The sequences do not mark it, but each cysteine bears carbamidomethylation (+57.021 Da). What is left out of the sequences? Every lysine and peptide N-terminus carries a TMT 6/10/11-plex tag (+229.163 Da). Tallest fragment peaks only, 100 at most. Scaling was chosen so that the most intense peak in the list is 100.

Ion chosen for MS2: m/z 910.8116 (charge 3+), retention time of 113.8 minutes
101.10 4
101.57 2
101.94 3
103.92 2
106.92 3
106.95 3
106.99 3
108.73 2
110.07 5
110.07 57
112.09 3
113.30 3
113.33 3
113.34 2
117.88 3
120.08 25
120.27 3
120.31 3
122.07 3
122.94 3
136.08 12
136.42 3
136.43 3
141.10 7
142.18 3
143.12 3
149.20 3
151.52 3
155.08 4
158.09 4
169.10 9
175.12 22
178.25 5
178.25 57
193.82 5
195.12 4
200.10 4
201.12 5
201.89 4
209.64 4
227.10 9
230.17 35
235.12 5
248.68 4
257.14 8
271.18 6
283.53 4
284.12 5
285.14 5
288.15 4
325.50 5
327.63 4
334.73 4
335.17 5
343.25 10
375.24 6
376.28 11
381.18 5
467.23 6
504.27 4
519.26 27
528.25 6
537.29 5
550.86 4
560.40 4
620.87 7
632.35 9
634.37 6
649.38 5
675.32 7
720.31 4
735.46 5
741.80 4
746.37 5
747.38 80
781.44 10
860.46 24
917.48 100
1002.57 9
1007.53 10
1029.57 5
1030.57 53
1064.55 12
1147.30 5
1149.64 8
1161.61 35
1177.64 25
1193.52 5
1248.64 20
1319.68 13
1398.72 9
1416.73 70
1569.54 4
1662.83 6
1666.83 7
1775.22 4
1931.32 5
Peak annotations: {"175.12": "y1 +R", "634.37": "y5", "781.44": "y6 +F", "1007.53": "y8 +PE", "504.27": "y8++", "1064.55": "y9 +G", "1161.61": "y10 +P", "1248.64": "y11 +S", "1319.68": "y12 +A", "1416.73": "y13 +P", "519.26": "b3 +SSD", "632.35": "b4 +I", "747.38": "b5 +D", "860.46": "b6 +I", "917.48": "b7 +G", "1030.57": "b8 +I", "1177.64": "b9 +F", "158.09": "y1-NH3", "271.18": "y2-NH3", "1398.72": "y13-H2O", "1002.57": "a8", "1149.64": "a9", "141.10": "internal PA-CO", "155.08": "internal PG", "169.10": "internal PA", "200.10": "internal AQ", "227.10": "internal PE", "235.12": "internal HP", "257.14": "internal FH-CO", "284.12": "internal GPE", "285.14": "internal FH", "381.18": "internal PGPE", "528.25": "internal PGPEF", "675.32": "internal PGPEFF", "110.07": "imm H", "112.09": "imm R-NH3", "120.08": "imm F", "230.17": "whole tag"}
ID: SSDIDIGIFHPASPGPEFFAQLR
Certainty: confident
Close rivals: none
Organism: Desulfitobacterium hafniense
Neutral mass: 2729.413 Da
Residues the ladder does not order: S1-D3, P16-E17, F19-L22

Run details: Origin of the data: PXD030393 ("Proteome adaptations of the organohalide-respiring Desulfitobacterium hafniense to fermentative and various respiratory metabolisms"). Origin (species): Desulfitobacterium hafniense DCB-2. Sample conditions: strain: DCB-2; material: cells; extract: OFF-Gel peptide fraction; fraction: 02. Proteins were digested with trypsin. Precursors were fragmented using HCD; instrument: Orbitrap Fusion Lumos.